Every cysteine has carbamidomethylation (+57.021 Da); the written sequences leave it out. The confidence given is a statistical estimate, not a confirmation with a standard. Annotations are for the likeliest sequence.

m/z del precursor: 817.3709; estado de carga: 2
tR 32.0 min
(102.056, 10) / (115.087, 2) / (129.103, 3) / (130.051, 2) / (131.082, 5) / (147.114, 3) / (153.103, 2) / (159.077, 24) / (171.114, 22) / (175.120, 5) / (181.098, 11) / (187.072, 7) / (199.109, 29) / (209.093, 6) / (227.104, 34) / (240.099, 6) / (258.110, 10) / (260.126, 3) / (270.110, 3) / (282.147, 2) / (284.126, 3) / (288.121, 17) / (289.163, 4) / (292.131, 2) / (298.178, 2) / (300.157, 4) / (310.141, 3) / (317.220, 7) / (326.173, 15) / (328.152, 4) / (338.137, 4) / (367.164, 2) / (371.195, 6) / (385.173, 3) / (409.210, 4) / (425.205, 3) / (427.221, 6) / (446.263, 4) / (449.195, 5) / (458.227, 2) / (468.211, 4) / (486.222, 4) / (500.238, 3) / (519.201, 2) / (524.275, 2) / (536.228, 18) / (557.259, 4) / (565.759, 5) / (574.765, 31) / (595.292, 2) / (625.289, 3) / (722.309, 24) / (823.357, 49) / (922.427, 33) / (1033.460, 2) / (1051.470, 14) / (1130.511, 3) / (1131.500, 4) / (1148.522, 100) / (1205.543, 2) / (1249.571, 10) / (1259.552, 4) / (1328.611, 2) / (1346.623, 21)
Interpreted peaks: 1148.522 -> y10; 823.357 -> y7; 227.104 -> internal-EP; 922.427 -> y8; 574.765 -> y10++; 199.109 -> internal-PT; 159.077 -> b2; 722.309 -> y6; 171.114 -> internal-PT-CO; 1346.623 -> y12; 536.228 -> y5; 288.121 -> b3; 326.173 -> internal-PEV; 1051.470 -> y9; 181.098 -> internal-PT-H2O; 1249.571 -> y11; 102.056 -> E immonium; 187.072 -> internal-GE; 209.093 -> internal-EP-H2O; 427.221 -> internal-TPEV; 449.195 -> y4; 131.082 -> a2; 175.120 -> y1; 565.759 -> y10-H2O++; 468.211 -> b5-H2O; 289.163 -> y3; 486.222 -> b5; 1131.500 -> y10-NH3; 328.152 -> internal-EPT; 425.205 -> internal-EPTP; 284.126 -> internal-GEP; 270.110 -> b3-H2O; 260.126 -> a3; 1130.511 -> y10-H2O; 385.173 -> b4; 310.141 -> internal-EPT-H2O; 625.289 -> y11++; 1033.460 -> y9-H2O; 1328.611 -> y12-H2O; 524.275 -> internal-PTPEV; 519.201 -> y5-NH3; 367.164 -> b4-H2O; 458.227 -> a5
Rank 1: TGEPTPEVTWSCGGR (confidence 99%)
Modifications: only the fixed ones
Calculated monoisotopic mass: 1632.7202 Da
Error: +4.3 ppm
Bond coverage: 12 of 14
Protein match: Titin (TTN, Q8WZ42)
Position in protein: 34280-34294
Taxon: Homo sapiens
Observed mass: 1632.727 Da
Order not shown by the fragments: T1-G2

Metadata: The origin of the sample is Homo sapiens. Conditions of this sample: clinical group: histologically normal; time: adult; material: heart; extract: basic reversed-phase peptide fractionation; method: basic reversed-phase fractionation, LTQ Orbitrap Velos; fraction: 24. Ion dissociation was performed by HCD.